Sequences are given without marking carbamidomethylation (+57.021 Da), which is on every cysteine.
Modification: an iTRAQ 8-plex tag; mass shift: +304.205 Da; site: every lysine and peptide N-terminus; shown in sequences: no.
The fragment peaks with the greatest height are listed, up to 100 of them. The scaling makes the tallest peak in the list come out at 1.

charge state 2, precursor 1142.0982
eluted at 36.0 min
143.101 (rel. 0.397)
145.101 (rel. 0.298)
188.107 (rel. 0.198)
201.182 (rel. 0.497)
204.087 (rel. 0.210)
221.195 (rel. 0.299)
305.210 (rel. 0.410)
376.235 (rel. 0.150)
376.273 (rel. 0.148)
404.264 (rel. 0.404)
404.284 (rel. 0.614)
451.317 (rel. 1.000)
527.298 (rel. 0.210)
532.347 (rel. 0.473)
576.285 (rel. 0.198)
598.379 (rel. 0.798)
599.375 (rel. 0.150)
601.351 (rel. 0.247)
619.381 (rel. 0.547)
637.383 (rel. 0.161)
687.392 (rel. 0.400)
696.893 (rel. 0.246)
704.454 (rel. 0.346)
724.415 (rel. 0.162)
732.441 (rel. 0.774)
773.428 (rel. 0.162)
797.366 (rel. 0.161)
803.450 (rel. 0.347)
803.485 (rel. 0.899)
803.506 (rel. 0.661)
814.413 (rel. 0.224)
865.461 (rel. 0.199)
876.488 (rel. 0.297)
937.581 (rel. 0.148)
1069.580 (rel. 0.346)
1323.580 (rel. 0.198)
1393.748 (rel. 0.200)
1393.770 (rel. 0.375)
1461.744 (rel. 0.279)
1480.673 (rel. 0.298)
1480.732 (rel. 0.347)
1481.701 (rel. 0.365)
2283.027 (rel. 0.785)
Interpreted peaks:
* 404.284 = b1
* 451.317 = y1
* 532.347 = b2
* 598.379 = y2
* 601.351 = b3-18
* 619.381 = b3
* 803.485 = b5
* 876.488 = y4
* 1480.732 = y9
Assignment: VQSIAPFEACYDFK
P(correct): 99%
PTMs: only the fixed ones
Chemical formula: C91[13C]14H159N23[15N]2O29S
Theoretical neutral mass: 2282.1867 Da
Explained intensity: 33%
Bonds covered: 7 of 13

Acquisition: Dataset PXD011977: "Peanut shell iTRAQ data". The sample under study is from Arachis hypogaea. Conditions of this sample: run type: fraction series; material: shell; extract: high-pH reversed-phase peptide fraction; itraq channels: mixed treatment conditions. The enzyme used for digestion was trypsin. MS used: TripleTOF 5600.